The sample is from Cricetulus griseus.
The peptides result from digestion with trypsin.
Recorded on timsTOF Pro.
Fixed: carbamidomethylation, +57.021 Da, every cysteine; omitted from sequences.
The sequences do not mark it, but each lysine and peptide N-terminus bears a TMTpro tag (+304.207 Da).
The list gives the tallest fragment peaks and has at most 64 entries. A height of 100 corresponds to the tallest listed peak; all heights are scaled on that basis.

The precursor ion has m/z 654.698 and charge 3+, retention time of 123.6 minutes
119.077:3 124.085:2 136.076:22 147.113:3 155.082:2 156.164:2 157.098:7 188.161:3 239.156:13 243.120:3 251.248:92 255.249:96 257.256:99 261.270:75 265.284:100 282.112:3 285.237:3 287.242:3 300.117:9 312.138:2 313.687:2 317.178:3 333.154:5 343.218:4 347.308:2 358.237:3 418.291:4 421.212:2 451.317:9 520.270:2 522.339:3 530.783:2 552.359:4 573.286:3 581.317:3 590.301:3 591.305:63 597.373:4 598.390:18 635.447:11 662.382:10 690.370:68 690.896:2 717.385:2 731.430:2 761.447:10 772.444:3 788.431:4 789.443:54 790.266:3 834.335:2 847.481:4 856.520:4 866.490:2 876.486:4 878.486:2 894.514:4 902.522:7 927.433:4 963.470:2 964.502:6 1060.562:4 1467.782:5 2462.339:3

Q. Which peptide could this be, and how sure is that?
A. NGDVVIPSDYFK
Confidence: 99%

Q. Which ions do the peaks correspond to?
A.
136.08 → immonium Y
300.12 → internal PSD
451.32 → y1
530.78 → y6^2
573.29 → b3-H2O
591.31 → b3
598.39 → y2
662.38 → a4
690.37 → b4
761.45 → y3
789.44 → b5
876.49 → y4
902.52 → b6
1060.56 → y6

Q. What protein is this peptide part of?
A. Neogenin (Neo1, A0A8C2MYE1), residues 391 to 402; the same sequence is also encoded elsewhere (other genes: 1).